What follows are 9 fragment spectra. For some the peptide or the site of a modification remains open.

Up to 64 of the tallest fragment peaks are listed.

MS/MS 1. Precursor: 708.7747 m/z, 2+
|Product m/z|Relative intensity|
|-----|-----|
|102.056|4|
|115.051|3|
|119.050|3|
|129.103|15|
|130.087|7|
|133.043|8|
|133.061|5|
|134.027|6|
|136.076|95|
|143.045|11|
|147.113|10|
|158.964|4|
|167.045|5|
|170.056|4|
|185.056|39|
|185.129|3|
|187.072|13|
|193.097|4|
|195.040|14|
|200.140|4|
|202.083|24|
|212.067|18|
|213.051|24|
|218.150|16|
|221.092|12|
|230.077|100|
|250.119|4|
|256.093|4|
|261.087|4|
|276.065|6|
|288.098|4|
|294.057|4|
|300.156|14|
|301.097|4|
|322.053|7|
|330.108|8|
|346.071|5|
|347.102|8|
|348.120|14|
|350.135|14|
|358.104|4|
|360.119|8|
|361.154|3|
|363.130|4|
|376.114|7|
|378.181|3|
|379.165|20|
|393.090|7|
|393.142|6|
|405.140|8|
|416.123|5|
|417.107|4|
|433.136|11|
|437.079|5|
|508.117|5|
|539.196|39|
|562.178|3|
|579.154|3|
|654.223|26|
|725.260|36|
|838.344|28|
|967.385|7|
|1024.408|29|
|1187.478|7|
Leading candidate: not identified

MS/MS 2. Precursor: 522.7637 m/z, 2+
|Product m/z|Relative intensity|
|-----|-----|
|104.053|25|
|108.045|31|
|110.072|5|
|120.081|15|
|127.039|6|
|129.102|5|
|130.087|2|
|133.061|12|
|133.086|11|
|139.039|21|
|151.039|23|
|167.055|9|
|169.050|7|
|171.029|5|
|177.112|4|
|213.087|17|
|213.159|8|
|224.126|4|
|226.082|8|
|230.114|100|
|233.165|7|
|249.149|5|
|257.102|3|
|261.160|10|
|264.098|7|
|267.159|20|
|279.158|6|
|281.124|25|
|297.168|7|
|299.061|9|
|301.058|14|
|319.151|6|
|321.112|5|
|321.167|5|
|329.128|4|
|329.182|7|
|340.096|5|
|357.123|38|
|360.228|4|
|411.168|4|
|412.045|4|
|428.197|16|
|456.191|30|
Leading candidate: not identified

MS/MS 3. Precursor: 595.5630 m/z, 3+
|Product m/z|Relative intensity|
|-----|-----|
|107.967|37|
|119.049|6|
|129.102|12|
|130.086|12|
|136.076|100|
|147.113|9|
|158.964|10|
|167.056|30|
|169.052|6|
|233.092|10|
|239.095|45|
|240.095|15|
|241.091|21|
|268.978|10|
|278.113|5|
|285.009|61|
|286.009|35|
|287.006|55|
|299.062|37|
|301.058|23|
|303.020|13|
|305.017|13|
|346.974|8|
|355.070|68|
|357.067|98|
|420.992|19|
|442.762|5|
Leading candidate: no peptide assigned

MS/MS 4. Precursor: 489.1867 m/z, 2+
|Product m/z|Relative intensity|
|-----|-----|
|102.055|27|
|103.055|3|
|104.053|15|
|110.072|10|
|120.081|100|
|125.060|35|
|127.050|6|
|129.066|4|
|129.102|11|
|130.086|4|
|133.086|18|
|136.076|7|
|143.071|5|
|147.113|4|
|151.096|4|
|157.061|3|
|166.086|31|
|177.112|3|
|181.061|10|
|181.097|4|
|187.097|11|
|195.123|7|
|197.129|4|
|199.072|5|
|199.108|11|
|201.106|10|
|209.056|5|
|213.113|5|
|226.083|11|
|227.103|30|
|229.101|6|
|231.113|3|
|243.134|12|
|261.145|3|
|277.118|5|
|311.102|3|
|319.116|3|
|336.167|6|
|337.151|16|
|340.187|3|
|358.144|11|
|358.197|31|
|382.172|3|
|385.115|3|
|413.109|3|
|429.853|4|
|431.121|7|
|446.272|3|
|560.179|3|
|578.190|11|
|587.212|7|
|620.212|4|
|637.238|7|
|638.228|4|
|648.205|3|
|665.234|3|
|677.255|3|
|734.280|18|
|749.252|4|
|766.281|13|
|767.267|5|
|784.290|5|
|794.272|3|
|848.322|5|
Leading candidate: none found

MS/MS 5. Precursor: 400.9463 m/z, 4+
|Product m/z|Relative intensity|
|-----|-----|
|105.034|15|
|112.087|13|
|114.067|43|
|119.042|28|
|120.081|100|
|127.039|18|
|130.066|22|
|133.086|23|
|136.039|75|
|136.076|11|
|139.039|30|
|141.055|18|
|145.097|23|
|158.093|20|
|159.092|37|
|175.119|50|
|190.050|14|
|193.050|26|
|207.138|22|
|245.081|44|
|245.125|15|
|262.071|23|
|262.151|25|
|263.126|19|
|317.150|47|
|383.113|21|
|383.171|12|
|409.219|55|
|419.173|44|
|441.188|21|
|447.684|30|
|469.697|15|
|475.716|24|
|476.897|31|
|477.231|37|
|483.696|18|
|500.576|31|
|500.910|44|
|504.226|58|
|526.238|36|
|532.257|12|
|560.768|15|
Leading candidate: no reliable match

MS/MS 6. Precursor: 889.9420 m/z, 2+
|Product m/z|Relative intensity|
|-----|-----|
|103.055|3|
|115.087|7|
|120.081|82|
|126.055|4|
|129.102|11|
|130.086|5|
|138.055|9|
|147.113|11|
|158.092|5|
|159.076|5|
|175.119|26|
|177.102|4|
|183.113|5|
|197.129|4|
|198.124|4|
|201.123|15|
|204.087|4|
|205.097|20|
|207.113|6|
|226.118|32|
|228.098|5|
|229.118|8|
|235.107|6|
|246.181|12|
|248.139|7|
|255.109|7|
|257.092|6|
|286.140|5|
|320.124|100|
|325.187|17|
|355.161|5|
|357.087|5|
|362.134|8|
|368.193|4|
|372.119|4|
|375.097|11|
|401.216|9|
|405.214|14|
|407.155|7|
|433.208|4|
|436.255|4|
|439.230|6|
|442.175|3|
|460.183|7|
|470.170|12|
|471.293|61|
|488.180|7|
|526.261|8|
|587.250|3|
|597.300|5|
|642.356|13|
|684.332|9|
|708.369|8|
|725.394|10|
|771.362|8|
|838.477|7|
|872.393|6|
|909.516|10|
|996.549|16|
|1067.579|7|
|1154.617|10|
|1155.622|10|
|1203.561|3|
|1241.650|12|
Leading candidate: unidentified

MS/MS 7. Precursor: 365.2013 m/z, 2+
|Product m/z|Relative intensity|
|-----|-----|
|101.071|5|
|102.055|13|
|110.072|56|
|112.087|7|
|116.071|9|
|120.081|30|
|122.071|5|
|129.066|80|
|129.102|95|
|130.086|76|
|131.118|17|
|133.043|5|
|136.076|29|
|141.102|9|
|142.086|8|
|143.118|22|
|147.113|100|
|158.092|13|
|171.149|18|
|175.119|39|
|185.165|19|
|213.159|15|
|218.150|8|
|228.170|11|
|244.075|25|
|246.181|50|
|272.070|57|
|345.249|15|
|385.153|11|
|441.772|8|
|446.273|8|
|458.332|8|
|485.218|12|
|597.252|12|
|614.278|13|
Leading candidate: unassigned

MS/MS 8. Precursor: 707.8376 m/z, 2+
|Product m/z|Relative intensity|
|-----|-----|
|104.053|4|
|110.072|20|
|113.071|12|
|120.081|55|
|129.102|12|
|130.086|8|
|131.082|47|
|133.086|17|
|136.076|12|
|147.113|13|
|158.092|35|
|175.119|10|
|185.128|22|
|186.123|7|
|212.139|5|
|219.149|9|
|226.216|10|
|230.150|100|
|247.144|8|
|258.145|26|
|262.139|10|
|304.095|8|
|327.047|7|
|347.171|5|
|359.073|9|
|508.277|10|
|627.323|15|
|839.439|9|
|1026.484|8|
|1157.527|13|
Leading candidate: unidentified

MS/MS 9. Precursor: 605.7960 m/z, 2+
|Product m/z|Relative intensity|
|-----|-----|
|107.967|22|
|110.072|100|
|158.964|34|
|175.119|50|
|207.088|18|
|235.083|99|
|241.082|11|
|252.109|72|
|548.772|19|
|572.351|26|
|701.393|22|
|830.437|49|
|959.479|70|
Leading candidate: NHEEEVNALR
Match confidence: 98%
Source protein: Keratin 36 (Krt36, Q6IFV5)
Species: Rattus norvegicus
Order not fixed by the main ion series: V6-L9
Peak annotations:
y1: 175.119
y5: 572.351
y6: 701.393
y7: 830.437
y8: 959.479
y9^2: 548.772
b2: 252.109
b2-NH3: 235.083
H immonium: 110.072

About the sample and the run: Taxon: Rattus norvegicus. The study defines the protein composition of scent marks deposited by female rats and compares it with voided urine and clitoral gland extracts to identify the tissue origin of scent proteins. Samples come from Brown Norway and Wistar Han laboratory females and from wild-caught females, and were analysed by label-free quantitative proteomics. Proteolytic enzyme: trypsin.